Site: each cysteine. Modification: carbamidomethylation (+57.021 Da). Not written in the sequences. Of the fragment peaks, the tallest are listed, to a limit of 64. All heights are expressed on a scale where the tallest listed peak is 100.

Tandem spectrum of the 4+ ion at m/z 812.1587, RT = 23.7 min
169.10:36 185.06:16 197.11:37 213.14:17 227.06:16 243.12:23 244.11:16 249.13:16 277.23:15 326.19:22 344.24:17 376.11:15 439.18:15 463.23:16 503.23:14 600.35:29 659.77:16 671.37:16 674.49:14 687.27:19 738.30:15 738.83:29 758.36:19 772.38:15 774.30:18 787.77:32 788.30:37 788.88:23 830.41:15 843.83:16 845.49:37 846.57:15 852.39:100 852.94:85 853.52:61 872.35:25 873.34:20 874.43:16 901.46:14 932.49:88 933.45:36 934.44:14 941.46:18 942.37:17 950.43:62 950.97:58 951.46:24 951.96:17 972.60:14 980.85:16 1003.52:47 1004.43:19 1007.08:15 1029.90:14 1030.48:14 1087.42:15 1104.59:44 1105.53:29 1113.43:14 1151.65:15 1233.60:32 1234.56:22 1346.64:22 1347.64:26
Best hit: KSKVEDKPFEETGVEPVLETASSSAHSTQK (0.99)
Mods: none
Calculated mass: 3244.6099 Da
Precursor error: -1.3 ppm
Explained intensity: 47%
Bond coverage: 15 of 29
Source protein: Biorientation of chromosomes in cell division protein 1-like 1 (BOD1L1, Q8NFC6)
Protein positions: 957-986
Fragment matches: b15 2+ = 852.39, y9 = 932.49, b17 2+ = 950.43, y10 = 1003.52, y11 = 1104.59, b14 2+ = 788.30, y8 = 845.49, y9 isotope = 933.45, y12 = 1233.60, y11 isotope = 1105.53, y5 = 600.35, y12 isotope = 1234.56, y13 = 1346.64, b3-H2O = 326.19, y7 = 758.36, y10 isotope = 1004.43, b3 = 344.24, y4 = 463.23, y6 = 671.37, b23 3+ = 830.41, b18 2+ = 1007.08, b21 3+ or y15 2+ = 772.38, y3 = 376.11, y8 isotope = 846.57, y20 2+ = 1029.90

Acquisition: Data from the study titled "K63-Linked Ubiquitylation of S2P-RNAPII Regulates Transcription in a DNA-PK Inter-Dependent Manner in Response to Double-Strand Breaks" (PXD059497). Species of origin: Homo sapiens. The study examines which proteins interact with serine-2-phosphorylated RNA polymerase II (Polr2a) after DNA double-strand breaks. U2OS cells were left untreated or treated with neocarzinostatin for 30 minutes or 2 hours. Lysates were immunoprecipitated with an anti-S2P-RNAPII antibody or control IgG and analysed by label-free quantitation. Recorded for this sample: strain: U2OS; material: cell lysate immunoprecipitate; treatment: neocarzinostatin; time: 30 min; antibody: S2P-RNAPII; extract: immunoprecipitation, on-bead digestion. Protease used: trypsin. Data were collected with HCD fragmentation on Orbitrap Fusion Lumos. The fragment scans are low resolution (about ±0.5 m/z).